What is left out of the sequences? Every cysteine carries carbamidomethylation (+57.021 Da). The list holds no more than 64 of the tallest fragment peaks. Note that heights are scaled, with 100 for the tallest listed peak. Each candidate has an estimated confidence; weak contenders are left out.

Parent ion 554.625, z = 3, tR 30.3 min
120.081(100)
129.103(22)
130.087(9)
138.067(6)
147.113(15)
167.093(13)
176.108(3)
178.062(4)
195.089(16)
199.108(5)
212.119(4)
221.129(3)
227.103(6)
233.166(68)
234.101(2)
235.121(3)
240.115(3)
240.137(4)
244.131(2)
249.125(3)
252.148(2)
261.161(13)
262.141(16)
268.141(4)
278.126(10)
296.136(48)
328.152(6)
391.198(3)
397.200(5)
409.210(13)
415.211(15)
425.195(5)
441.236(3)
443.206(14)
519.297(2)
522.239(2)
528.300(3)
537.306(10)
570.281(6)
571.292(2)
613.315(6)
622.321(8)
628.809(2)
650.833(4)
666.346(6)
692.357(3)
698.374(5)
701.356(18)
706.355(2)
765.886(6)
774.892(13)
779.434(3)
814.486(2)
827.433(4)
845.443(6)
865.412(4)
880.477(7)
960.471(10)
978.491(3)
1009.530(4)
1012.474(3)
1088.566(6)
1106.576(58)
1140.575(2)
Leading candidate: LFTGHPETLEKFDK
Confidence: near certain, 99%
Monoisotopic mass: 1660.8461 Da; Measured neutral mass: 1660.853 Da; Order not fixed by the main ion series: none
Annotated peaks: y1 147.113, y2 262.141, y3 409.210, y4 537.306, y5 666.346, y6 779.434, y7 880.477, y8 1009.530, y9 1106.576, y10^2+ 622.321, y11^2+ 650.833, y12^2+ 701.356, y13^2+ 774.892, b2 261.161, y1-H2O 129.103, y1-NH3 130.087, y2-H2O 244.131, y3-H2O 391.198, y4-H2O 519.297, y9-H2O 1088.566, y10-H2O^2+ 613.315, y13-H2O^2+ 765.886, b12-NH3^2+ 692.357, a2 233.166, int GH-CO 167.093, int GH 195.089, int PE-CO 199.108, int FT-CO 221.129, int PE 227.103, int HP 235.121, int FT 249.125, int TGH-H2O 278.126, int TGH 296.136, int PET 328.152, int PETL 441.236, int FTGH 443.206, int PETLE 570.281, int PETLEK 698.374, imm(F) 120.081

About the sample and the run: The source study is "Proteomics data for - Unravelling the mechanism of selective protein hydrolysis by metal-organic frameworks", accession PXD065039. Organism: Bos taurus. The protease here was trypsin. Spectrometer: Q Exactive HF.